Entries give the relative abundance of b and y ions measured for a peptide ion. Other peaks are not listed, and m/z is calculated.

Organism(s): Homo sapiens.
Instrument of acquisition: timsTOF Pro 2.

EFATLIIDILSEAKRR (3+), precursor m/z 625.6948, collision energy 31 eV
348.155 / 18 <b3>, 449.203 / 29 <b4>
486.801 / 35 <y8^2+>, 530.352 / 41 <y4>
544.315 / 32 <y9^2+>, 600.857 / 82 <y10^2+>
657.399 / 54 <y11^2+>, 675.371 / 20 <b6>
713.941 / 100 <y12^2+>, 764.464 / 58 <y13^2+>
799.983 / 47 <y14^2+>, 859.511 / 9 <y7>
873.517 / 35 <y15^2+>, 1087.622 / 9 <y9>

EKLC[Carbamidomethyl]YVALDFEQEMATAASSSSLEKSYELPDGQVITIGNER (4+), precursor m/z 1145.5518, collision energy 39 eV
418.204 / 61 <y3>, 451.259 / 40 <y8^2+>
475.226 / 100 <y4>, 543.799 / 53 <y10^2+>
588.310 / 33 <y5>, 649.839 / 74 <y12^2+>
689.358 / 60 <y6>, 706.381 / 72 <y13^2+>
793.391 / 8 <b6>, 802.442 / 33 <y7>
813.379 / 9 <b13^2+>, 852.434 / 19 <y15^2+>
864.428 / 8 <b7>, 878.900 / 48 <b14^2+>
901.510 / 38 <y8>, 959.997 / 19 <y17^2+>
964.942 / 35 <b16^2+>, 977.512 / 21 <b8>
1000.461 / 45 <b17^2+>, 1024.518 / 16 <y18^2+>
1029.569 / 19 <y9>, 1079.495 / 9 <b19^2+>
1081.060 / 26 <y19^2+>, 1086.590 / 30 <y10>
1092.539 / 16 <b9>, 1123.011 / 40 <b20^2+>
1124.576 / 10 <y20^2+>, 1166.527 / 9 <b21^2+>
1168.092 / 22 <y21^2+>, 1201.617 / 30 <y11>
1211.608 / 25 <y22^2+>, 1255.125 / 64 <y23^2+>
1290.643 / 32 <y24^2+>, 1298.670 / 32 <y12>
1326.162 / 52 <y25^2+>, 1331.107 / 25 <b24^2+>
1368.650 / 9 <b11>, 1376.685 / 20 <y26^2+>
1411.754 / 28 <y13>, 1412.204 / 8 <y27^2+>
1438.670 / 18 <b26^2+>, 1477.724 / 22 <y28^2+>
1584.723 / 9 <b28^2+>, 1625.752 / 9 <b13>
1641.265 / 19 <b29^2+>

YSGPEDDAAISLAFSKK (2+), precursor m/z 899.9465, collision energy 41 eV
362.240 / 62 <y3>, 509.308 / 44 <y4>
580.345 / 48 <y5>, 649.246 / 69 <b6>
693.429 / 67 <y6>, 764.273 / 21 <b7>
780.461 / 40 <y7>, 893.545 / 19 <y8>
964.583 / 44 <y9>, 1035.620 / 100 <y10>
1150.647 / 19 <y11>, 1635.822 / 48 <y16>

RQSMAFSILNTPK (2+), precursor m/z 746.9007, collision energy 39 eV
244.166 / 46 <y2>, 572.340 / 53 <y5>
574.277 / 100 <b5>, 685.424 / 88 <y6>
721.345 / 21 <b6>, 808.377 / 39 <b7>
921.461 / 19 <b8>, 1034.545 / 19 <b9>
1121.602 / 53 <y10>, 1148.588 / 21 <b10>
1208.634 / 42 <y11>, 1249.636 / 51 <b11>

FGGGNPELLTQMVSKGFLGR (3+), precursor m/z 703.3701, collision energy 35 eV
275.161 / 55 <y5^2+>, 319.140 / 12 <b4>
345.224 / 46 <y3>, 433.183 / 66 <b5>
549.314 / 51 <y5>, 561.808 / 53 <y10^2+>
612.332 / 28 <y11^2+>, 668.874 / 14 <y12^2+>
677.409 / 16 <y6>, 725.416 / 100 <y13^2+>
764.441 / 29 <y7>, 838.464 / 64 <y15^2+>
952.507 / 12 <y18^2+>, 981.017 / 30 <y19^2+>
994.550 / 24 <y9>, 1114.553 / 24 <b11>
1122.609 / 12 <y10>, 1336.741 / 71 <y12>

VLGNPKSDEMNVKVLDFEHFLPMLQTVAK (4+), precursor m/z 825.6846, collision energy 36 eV
218.150 / 82 <y2>, 384.224 / 47 <b4>
418.266 / 27 <y4>, 444.255 / 39 <y8^2+>
500.797 / 10 <y9^2+>, 546.325 / 12 <y5>
593.282 / 16 <b11^2+>, 642.816 / 43 <b12^2+>
642.860 / 32 <y11^2+>, 659.409 / 40 <y6>
756.398 / 13 <b14^2+>, 780.916 / 46 <y13^2+>
790.449 / 10 <y7>, 811.431 / 10 <b8>
838.429 / 100 <y14^2+>, 870.453 / 23 <b16^2+>
887.502 / 66 <y8>, 894.971 / 67 <y15^2+>
940.473 / 10 <b9>, 944.505 / 41 <y16^2+>
1000.586 / 44 <y9>, 1008.509 / 22 <b18^2+>
1008.553 / 34 <y17^2+>, 1058.087 / 79 <y18^2+>
1077.038 / 39 <b19^2+>, 1115.109 / 13 <y19^2+>
1147.654 / 65 <y10>, 1207.115 / 51 <b21^2+>
1284.625 / 10 <b12>

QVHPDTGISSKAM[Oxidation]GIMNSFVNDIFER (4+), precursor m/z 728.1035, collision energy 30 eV
304.162 / 76 <y2>, 365.193 / 71 <b3>
368.175 / 55 <b7^2+>, 397.196 / 14 <y6^2+>
446.730 / 82 <y7^2+>, 451.230 / 35 <y3>
520.264 / 35 <y8^2+>, 564.314 / 18 <y4>
577.273 / 37 <b5>, 620.801 / 32 <y10^2+>
679.341 / 27 <y5>, 684.832 / 78 <b13^2+>
713.343 / 14 <b14^2+>, 735.342 / 55 <b7>
769.885 / 41 <b15^2+>, 793.384 / 100 <y6>
835.405 / 73 <b16^2+>, 892.427 / 37 <b17^2+>
892.452 / 58 <y7>, 935.458 / 50 <b9>
935.943 / 44 <b18^2+>, 1009.477 / 15 <b19^2+>
1022.490 / 31 <b10>, 1039.521 / 47 <y8>
1059.011 / 15 <b20^2+>, 1126.553 / 55 <y9>
1150.585 / 14 <b11>, 1221.622 / 21 <b12>